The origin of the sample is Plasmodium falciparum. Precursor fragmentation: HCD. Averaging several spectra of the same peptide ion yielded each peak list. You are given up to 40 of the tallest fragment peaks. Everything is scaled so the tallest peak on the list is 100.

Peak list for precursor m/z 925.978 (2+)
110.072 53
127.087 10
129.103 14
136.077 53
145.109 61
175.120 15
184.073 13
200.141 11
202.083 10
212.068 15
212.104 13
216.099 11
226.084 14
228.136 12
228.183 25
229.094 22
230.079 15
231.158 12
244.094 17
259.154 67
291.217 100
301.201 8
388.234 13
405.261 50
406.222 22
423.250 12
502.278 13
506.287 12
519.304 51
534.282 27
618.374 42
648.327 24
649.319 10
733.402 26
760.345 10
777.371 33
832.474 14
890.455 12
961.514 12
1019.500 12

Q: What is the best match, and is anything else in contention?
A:
  (itraq4)-NFQNELEVDVNNK(itraq4) - 0.99

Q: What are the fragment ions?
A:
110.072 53 ?
127.087 10 ?
129.103 14 ?
136.077 53 ?
145.109 61 whole tag
175.120 15 ?
184.073 13 ?
200.141 11 ?
202.083 10 ?
212.068 15 ?
212.104 13 ?
216.099 11 int(NE-28)
226.084 14 int(NE-18)
228.136 12 ?
228.183 25 ?
229.094 22 int(NN)
230.079 15 ?
231.158 12 a1
244.094 17 int(NE)
259.154 67 b1
291.217 100 y1
301.201 8 ?
388.234 13 y2-17
405.261 50 y2
406.222 22 b2
423.250 12 ?
502.278 13 y3-17
506.287 12 a3
519.304 51 y3
534.282 27 b3
618.374 42 y4
648.327 24 b4
649.319 10 b4 isotope
733.402 26 y5
760.345 10 b5-17
777.371 33 b5
832.474 14 y6
890.455 12 b6
961.514 12 y7
1019.500 12 b7

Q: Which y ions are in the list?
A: y1, y2, y3, y4, y5, y6 and y7.